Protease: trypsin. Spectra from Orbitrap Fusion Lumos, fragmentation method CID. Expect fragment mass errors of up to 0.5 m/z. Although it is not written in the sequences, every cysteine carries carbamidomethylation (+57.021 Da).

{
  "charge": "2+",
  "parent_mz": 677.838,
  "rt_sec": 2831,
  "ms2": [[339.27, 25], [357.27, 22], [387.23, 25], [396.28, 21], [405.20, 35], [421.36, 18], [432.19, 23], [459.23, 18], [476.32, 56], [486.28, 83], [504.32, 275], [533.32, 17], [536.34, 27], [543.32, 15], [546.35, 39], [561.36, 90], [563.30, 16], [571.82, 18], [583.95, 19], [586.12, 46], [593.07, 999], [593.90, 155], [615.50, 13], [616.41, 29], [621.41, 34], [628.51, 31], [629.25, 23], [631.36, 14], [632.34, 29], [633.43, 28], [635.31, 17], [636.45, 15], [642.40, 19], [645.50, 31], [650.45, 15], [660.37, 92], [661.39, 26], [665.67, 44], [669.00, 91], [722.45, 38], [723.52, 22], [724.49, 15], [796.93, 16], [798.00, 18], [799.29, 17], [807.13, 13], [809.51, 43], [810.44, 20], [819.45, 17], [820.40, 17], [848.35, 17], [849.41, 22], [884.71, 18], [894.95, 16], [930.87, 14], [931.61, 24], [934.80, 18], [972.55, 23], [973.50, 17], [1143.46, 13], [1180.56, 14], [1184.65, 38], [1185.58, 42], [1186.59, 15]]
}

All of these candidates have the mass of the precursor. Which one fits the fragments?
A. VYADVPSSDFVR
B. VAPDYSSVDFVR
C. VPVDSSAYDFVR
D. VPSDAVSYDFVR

VAPDYSSVDFVR, listed as B.

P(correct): 0.99
Assigned peaks: 536.34 [y4] | 722.45 [y6] | 809.51 [y7] | 405.20 [y7 2+] | 972.55 [y8] | 1184.65 [y10] | 593.07 [y10 2+] | 628.51 [y11 2+] | 546.35 [b5] | 669.00 [p-H2O 2+] | 723.52 [y6 isotope] | 810.44 [y7 isotope] | 973.50 [y8 isotope]